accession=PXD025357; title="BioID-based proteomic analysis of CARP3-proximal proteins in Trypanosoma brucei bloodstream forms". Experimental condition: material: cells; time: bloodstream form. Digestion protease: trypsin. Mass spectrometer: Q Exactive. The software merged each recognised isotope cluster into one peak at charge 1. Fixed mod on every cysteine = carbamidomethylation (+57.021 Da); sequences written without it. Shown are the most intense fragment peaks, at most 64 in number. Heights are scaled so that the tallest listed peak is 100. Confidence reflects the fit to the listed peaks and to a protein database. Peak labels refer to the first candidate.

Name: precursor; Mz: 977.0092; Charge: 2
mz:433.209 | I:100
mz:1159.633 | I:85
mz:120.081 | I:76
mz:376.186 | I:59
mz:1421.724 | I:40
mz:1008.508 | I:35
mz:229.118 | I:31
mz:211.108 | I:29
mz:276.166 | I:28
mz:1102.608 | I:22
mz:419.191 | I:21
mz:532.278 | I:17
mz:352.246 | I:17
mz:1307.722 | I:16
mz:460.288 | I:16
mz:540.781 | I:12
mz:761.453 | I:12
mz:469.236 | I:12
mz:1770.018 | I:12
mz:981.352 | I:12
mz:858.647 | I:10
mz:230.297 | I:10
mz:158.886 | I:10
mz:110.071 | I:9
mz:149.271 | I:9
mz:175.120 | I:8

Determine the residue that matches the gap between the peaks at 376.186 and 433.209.
The residue matching the gap of 57.023 is glycine (G), residue mass 57.021.

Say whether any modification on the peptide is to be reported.
Yes. Modification(s): acetylation on the N-terminus.

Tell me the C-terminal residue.
R, arginine.

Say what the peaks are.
{"175.12": "y1", "276.17": "y2", "460.29": "y4", "761.45": "y7", "1102.61": "y10", "1159.63": "y11", "1421.72": "y13", "229.12": "b2", "376.19": "b3", "433.21": "b4", "532.28": "b5", "211.11": "b2-H2O", "419.19": "int(FGVD)", "120.08": "F immonium"}

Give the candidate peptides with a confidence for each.
(ac)-SVFGVDFGNLNTTVAITR (99%)

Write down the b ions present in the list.
b2, b3, b4 and b5.

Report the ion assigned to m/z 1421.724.
The ion y13 gives the peak at m/z 1421.724; it corresponds to the last 13 residues (DFGNLNTTVAITR), charge 1+.

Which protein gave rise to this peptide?
Heat shock protein, putative (Tb10.389.0880, Q388X2), residues 2 to 19.